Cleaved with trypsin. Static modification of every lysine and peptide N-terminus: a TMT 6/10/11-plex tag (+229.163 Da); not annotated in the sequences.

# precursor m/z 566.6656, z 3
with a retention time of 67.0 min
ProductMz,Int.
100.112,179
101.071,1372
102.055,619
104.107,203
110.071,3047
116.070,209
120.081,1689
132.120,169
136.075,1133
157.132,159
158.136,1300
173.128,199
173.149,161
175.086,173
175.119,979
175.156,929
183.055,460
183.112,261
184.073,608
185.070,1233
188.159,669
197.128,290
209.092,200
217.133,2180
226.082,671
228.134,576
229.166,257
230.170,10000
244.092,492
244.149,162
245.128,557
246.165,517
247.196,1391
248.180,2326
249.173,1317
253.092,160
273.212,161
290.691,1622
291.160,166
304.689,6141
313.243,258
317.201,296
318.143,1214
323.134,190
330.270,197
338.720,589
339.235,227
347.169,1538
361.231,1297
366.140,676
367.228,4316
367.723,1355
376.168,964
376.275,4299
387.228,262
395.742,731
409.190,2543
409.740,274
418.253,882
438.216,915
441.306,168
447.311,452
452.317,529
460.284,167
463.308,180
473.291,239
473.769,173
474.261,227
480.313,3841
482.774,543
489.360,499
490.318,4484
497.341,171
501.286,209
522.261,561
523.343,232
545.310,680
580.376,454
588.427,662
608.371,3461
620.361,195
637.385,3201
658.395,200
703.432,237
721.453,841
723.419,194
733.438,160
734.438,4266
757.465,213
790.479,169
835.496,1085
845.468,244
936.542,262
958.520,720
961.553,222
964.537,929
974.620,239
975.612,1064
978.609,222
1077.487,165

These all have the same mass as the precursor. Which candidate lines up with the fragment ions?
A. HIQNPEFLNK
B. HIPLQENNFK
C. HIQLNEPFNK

Pick C, HIQLNEPFNK.

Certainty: very high
Assignments:
101.071 immonium Q
102.055 immonium E
110.071 immonium H
120.081 immonium F
217.133 int(PF-CO)
226.082 int(NE-H2O)
228.134 int(LN)
230.170 whole tag
244.092 int(NE)
245.128 int(PF)
304.689 b3^2
339.235 a1
361.231 b4^2
367.228 b1
367.723 y4^2
376.275 y1
409.740 b5-NH3^2
418.253 b5^2
452.317 a2
473.291 y2-NH3
473.769 b6-H2O^2
474.261 b6-NH3^2
480.313 b2
482.774 b6^2
490.318 y2
580.376 a3
608.371 b3
620.361 y3-NH3
637.385 y3
721.453 b4
734.438 y4
835.496 b5
845.468 y5-H2O
936.542 a6
964.537 b6